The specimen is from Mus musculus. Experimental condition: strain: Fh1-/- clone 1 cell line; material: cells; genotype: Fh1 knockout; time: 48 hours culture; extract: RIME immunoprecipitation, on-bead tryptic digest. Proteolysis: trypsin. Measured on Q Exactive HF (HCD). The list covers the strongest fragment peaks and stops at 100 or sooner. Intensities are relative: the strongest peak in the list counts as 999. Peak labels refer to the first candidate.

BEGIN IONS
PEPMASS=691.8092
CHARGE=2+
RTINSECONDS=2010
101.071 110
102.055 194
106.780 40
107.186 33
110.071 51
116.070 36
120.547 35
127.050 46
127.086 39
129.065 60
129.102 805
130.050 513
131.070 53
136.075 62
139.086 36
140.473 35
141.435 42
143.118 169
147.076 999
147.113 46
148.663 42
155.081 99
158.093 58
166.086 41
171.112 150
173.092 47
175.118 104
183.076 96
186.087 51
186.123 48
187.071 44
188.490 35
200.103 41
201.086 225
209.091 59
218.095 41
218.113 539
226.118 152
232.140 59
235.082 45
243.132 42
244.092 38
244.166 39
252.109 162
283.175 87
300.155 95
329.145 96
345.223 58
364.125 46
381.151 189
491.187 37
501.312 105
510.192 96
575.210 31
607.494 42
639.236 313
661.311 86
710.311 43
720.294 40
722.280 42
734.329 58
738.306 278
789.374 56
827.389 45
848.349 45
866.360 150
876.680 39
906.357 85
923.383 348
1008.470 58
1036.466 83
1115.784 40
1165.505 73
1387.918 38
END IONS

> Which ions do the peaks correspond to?
y_1 (147.076), y_2 (218.113), b_2 (252.109), b_3 (381.151), b_4 (510.192), b_5 (639.236), b_6 (738.306), b_7 (866.360), b_8 (923.383), b_9 (1036.466), b_10 (1165.505), y_1-H2O (129.065), y_1-NH3 (130.050), y_2-H2O (200.103), y_2-NH3 (201.086), y_3-H2O (329.145), b_2-NH3 (235.082), b_3-NH3 (364.125), b_6-H2O (720.294), b_7-H2O (848.349), b_8-NH3 (906.357), a_6 (710.311), a_9 (1008.470), int. GL-CO (143.118), int. QG-CO (158.093), int. GL (171.112), int. QG (186.087), int. LE (243.132), int. GLE (300.155), imm(Q) (101.071), imm(E) (102.055), imm(H) (110.071)

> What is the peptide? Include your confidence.
NHEEEVQGLEAQ (99%)

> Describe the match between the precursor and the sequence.
The error is -5.2 ppm, given a calculated m/z of 691.8128.